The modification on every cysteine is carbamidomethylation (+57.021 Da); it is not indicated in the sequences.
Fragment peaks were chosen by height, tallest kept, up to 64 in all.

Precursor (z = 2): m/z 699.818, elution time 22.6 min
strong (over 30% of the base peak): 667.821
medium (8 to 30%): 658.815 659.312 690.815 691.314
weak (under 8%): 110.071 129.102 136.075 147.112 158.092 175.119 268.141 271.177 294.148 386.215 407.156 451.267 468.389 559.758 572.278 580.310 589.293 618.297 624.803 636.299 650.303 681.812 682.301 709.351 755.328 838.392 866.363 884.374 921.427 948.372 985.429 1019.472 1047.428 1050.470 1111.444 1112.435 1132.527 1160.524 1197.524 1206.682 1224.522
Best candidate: QREM(+15.99)EEEYLR [0.99]
Modified residues: oxidation on M4
Theoretical neutral mass: 1397.6245 Da
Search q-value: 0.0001
Measured neutral mass: 1397.621 Da
Interpreted peaks: 175.119 -> y1, 451.267 -> y3, 580.310 -> y4, 709.351 -> y5, 838.392 -> y6, 985.429 -> y7, 948.372 -> b7, 1111.444 -> b8, 1224.522 -> b9, 158.092 -> y1-NH3, 271.177 -> y2-NH3, 921.427 -> y7-CH4SO, 1050.470 -> y8-CH4SO, 268.141 -> b2-NH3, 755.328 -> b6-CH4SO, 884.374 -> b7-CH4SO, 1160.524 -> b9-CH4SO, 386.215 -> a3, 667.821 -> prec-CH4SO^2, 690.815 -> prec-H2O^2, 691.314 -> prec-NH3^2, 136.075 -> immonium Y

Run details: The origin of the sample is Prevotella intermedia ATCC 25611 = DSM 20706. Sample details: strain: ATCC 25611; medium: brain-heart infusion and tryptic soy broth with hemin, vitamin K and cysteine; time: 24 h growth. Proteins were cut into peptides with trypsin. The mass spectrometer used for acquisition was Orbitrap Fusion Lumos.